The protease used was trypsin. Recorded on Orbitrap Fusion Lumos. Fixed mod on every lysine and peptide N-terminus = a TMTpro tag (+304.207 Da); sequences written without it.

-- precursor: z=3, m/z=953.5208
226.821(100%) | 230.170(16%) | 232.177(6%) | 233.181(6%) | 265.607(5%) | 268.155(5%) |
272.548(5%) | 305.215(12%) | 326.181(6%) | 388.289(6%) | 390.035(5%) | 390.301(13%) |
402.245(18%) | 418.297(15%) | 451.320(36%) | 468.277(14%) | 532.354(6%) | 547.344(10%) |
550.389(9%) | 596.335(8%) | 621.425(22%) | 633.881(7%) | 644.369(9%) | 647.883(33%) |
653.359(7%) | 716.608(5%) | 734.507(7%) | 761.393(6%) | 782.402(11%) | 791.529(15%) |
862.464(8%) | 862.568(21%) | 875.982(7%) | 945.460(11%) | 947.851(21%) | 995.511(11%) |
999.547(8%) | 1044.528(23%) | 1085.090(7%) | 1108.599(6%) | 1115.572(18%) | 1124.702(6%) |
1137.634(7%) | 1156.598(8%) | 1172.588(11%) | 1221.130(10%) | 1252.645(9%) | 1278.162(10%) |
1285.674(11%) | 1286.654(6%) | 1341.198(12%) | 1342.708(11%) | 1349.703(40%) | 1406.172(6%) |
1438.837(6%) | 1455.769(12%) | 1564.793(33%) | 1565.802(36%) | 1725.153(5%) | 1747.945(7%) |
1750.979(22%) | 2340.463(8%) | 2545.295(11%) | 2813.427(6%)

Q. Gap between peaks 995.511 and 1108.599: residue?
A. The observed gap, 113.088, agrees with the residue mass of leucine or isoleucine (L/I), 113.084.

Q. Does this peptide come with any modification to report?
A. The answer is no.

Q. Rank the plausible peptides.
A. IEGSGNKPTNGSLSYTLENLR
Reliability: confident

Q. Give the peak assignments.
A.
mz,ion
402.245,y3 +NLR
644.369,y5 +LE
995.511,y8 +SYT
1108.599,y9 +L
1252.645,y11 +GS
1564.793,y14 +PTN
1156.598,y19 2+
1221.130,y20 2+ +E
418.297,b1 +I
547.344,b2 +E
862.464,b6
647.883,b7 2+ +K
875.982,b12 2+
1342.708,b20 2+
390.301,a1
947.851,prec-NH3 3+
305.215,whole tag
1565.802,y14 iso1
Further peaks fit a co-eluting peptide: YQGEYVAGLAVK (2+), giving y1 451.320, y2 550.389, b2 596.335, y3 621.425, b3 653.359, y4 734.507, b4 782.402, y5 791.529, y6 862.568, b5 945.460, b6 1044.528, b7 1115.572, y8 1124.702, b8 1172.588, b9 1285.674, b11 1455.769